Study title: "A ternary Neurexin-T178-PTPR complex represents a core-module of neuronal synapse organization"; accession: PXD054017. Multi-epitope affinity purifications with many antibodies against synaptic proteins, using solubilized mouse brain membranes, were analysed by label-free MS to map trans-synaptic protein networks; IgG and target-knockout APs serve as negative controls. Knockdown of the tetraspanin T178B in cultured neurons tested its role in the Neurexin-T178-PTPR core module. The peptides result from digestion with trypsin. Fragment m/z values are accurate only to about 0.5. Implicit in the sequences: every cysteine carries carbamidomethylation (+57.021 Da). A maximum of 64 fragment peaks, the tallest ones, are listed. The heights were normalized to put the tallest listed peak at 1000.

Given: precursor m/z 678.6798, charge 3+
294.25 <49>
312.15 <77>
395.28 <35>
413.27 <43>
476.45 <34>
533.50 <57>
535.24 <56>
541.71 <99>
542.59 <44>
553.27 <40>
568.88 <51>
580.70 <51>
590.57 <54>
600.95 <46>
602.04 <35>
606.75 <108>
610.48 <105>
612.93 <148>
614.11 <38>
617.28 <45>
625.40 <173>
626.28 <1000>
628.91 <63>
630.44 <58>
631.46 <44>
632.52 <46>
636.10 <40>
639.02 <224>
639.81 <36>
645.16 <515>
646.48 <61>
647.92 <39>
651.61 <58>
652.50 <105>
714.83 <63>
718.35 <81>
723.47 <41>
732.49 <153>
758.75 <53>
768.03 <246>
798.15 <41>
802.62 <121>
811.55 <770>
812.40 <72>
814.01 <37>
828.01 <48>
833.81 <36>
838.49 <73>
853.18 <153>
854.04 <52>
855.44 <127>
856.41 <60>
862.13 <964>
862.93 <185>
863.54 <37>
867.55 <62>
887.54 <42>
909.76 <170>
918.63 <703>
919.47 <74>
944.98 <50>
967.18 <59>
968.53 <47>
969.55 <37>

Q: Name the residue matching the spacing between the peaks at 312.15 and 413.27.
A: The distance between the peaks is 101.12, which fits the residue mass of threonine (T), 101.05.

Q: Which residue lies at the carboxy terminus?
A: K = lysine.

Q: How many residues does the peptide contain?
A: Length: 19 residues.

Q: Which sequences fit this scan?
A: TPLTSADEHNIHSKLEGGK
Confidence: very high, 99%
Alternatives: n/a

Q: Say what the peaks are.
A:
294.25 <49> [unknown]
312.15 <77> [b3]
395.28 <35> [unknown]
413.27 <43> [b4]
476.45 <34> [unknown]
533.50 <57> [unknown]
535.24 <56> [unknown]
541.71 <99> [y10++]
542.59 <44> [unknown]
553.27 <40> [b6-H2O]
568.88 <51> [unknown]
580.70 <51> [unknown]
590.57 <54> [unknown]
600.95 <46> [unknown]
602.04 <35> [unknown]
606.75 <108> [unknown]
610.48 <105> [y11++]
612.93 <148> [y17+++]
614.11 <38> [unknown]
617.28 <45> [unknown]
625.40 <173> [unknown]
626.28 <1000> [unknown]
628.91 <63> [unknown]
630.44 <58> [unknown]
631.46 <44> [unknown]
632.52 <46> [unknown]
636.10 <40> [unknown]
639.02 <224> [unknown]
639.81 <36> [unknown]
645.16 <515> [y18+++]
646.48 <61> [unknown]
647.92 <39> [unknown]
651.61 <58> [unknown]
652.50 <105> [unknown]
714.83 <63> [unknown]
718.35 <81> [y7]
723.47 <41> [unknown]
732.49 <153> [y13++]
758.75 <53> [unknown]
768.03 <246> [y14++]
798.15 <41> [unknown]
802.62 <121> [y15-H2O++]
811.55 <770> [y15++]
812.40 <72> [unknown]
814.01 <37> [unknown]
828.01 <48> [unknown]
833.81 <36> [unknown]
838.49 <73> [unknown]
853.18 <153> [unknown]
854.04 <52> [unknown]
855.44 <127> [y8]
856.41 <60> [y8 iso1]
862.13 <964> [y16++]
862.93 <185> [unknown]
863.54 <37> [unknown]
867.55 <62> [unknown]
887.54 <42> [b16++]
909.76 <170> [unknown]
918.63 <703> [y17++]
919.47 <74> [unknown]
944.98 <50> [unknown]
967.18 <59> [unknown]
968.53 <47> [y9]
969.55 <37> [y9 iso1]